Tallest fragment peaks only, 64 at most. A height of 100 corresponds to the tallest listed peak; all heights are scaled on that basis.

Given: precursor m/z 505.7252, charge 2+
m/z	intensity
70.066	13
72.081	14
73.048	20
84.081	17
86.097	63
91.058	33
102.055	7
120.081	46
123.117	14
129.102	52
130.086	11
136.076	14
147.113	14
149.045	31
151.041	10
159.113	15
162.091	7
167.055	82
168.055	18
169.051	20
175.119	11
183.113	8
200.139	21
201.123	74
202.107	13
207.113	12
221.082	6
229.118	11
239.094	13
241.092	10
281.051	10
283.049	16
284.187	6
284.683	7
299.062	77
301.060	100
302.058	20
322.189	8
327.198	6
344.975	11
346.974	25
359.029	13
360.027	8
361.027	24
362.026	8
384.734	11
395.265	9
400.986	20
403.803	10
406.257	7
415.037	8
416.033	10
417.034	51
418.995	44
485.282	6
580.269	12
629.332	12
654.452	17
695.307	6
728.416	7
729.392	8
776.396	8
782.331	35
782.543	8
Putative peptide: DLSDEEFR 0.95
Modified residues: none
Monoisotopic mass: 1009.4353 Da
Precursor mass error: +0.6 ppm
Matched intensity: 21%
Bond coverage: 5 of 7
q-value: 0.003
Protein: Ornithine carbamoyltransferase (ARG3, P05150)
Position in protein: 19-26
Taxon: Saccharomyces cerevisiae
Residues whose order the peaks leave open: D1-L2
Assignments: y1+ = 175.12, y2+ = 322.19, y4+ = 580.27, y5+ = 695.31, y6+ = 782.33, b2+ = 229.12, a2+ = 201.12, imm. L/I = 86.10, imm. E = 102.06, imm. F = 120.08

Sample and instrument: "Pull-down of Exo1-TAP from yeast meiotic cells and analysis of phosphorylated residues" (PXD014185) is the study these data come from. Sampled organism(s): Saccharomyces cerevisiae. Experimental condition: strain: VBD2070; material: meiotic cells; genotype: ndt80 deletion, Exo1-TAP, inducible CDC5; treatment: CDC5 induction; time: 8 h 15 min in meiosis (1 h 15 min after CDC5 induction); medium: sporulation medium; extract: Exo1-TAP pull-down, excised gel band. Digestion of the proteins employed trypsin. Instrument = Q Exactive HF-X; fragmentation = HCD.